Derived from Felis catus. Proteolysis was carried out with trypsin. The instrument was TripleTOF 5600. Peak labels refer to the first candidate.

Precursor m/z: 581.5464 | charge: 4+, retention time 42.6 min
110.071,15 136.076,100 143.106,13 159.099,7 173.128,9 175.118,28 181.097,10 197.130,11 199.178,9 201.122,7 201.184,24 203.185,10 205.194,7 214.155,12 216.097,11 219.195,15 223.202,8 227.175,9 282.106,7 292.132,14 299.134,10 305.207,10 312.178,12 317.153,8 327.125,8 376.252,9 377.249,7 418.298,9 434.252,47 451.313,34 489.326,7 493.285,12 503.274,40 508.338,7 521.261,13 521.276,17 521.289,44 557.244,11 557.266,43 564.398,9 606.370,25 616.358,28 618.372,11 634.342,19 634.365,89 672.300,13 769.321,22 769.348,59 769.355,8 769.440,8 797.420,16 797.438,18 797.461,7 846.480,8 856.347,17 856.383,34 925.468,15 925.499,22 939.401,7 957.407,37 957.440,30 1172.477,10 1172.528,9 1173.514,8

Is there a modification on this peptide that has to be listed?
Modified: yes (an iTRAQ 8-plex tag on the N-terminus).

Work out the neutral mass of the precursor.
In daltons, 2322.156, from (m/z − 1.00728) × 4.

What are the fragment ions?
- 110.071: immonium H
- 136.076: immonium Y
- 173.128: internal-SL-CO
- 175.118: y1
- 201.122: internal-SL
- 216.097: internal-SQ
- 227.175: internal-LL
- 292.132: internal-YQ
- 312.178: y2
- 434.252: b1
- 493.285: a2
- 503.274: b2-H2O
- 521.289: b2
- 557.266: y4
- 606.370: a3
- 616.358: b3-H2O
- 634.365: b3
- 672.300: y5
- 769.348: y6
- 769.440: a4
- 797.438: b4
- 856.383: y7
- 925.499: b5
- 939.401: y8-H2O
- 957.407: y8
- 1172.528: y10

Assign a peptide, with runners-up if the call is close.
1) [+304.2054]-ESLYQLLSQTSPDNMHR, probability 0.99